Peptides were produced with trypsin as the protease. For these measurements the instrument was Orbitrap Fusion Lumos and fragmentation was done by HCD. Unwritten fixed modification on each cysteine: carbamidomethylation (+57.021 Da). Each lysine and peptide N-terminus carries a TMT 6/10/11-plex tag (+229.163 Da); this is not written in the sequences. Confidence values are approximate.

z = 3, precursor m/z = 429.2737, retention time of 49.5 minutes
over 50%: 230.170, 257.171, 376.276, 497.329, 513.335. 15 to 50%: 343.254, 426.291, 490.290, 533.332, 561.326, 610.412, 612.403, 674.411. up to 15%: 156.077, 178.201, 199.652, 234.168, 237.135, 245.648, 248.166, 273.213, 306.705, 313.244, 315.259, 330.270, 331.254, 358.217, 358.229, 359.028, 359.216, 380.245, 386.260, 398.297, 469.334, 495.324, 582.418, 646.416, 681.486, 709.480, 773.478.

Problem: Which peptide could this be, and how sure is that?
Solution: LM[+15.9949]ALVHK (confidence 99%)

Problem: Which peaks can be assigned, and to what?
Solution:
cleaved tag: 230.17
int(VH): 237.14
y2²⁺: 257.17
y3²⁺: 306.71
a1: 315.26
b1: 343.25
y1: 376.28
b2-CH4SO: 426.29
b2: 490.29
y2-H2O: 495.32
b3-CH4SO: 497.33
y2: 513.34
a3: 533.33
b3: 561.33
b4-CH4SO: 610.41
y3: 612.40
a4: 646.42
b4: 674.41
b5-CH4SO: 709.48
b5: 773.48

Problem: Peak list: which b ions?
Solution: b1, b2, b3, b4 and b5.

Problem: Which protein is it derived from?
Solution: Xaa-Pro aminopeptidase 3 (Xpnpep3, B7ZMP1), residues 79 to 85.

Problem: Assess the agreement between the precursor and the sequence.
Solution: theoretical_mz=429.2737; error=-0.1 ppm.

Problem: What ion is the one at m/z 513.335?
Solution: Ion y2 is the peak at m/z 513.335: the last 2 residues (HK), charge 1+.